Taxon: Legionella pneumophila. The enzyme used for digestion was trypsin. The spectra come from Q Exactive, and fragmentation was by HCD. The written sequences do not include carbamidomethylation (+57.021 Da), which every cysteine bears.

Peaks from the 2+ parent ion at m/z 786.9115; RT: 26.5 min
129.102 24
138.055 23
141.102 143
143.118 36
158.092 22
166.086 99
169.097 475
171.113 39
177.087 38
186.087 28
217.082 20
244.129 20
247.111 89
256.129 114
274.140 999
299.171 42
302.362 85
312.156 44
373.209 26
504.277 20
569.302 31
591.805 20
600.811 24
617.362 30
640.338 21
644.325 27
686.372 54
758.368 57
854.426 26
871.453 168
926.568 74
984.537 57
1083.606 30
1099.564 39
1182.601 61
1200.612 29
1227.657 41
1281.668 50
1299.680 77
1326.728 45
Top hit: AVDKTENIIDTVPAS (99%)
Modifications: none
Chemical formula: C67H113N17O26
Calculated monoisotopic mass: 1571.8043 Da
Precursor error: +2.7 ppm
Share of listed intensity explained: 76%
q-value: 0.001
Source protein: CvpA family protein (JBJ86_01945, A0AAN5PHC4)
Protein positions: 163-177
Peak identities:
177.09  y_2 +AS
274.14  y_3 +P
373.21  y_4 +V
171.11  b_2 +AV
644.33  b_6
758.37  b_7 +N
871.45  b_8 +I
984.54  b_9 +I
1099.56  b_10 +D
1200.61  b_11 +T
600.81  b_11^2
1299.68  b_12 +V
256.13  y_3-H2O
854.43  b_8-NH3
1182.60  b_11-H2O
591.81  b_11-H2O^2
1281.67  b_12-H2O
143.12  a_2
141.10  internal PA-CO
169.10  internal PA
217.08  internal DT
244.13  internal DK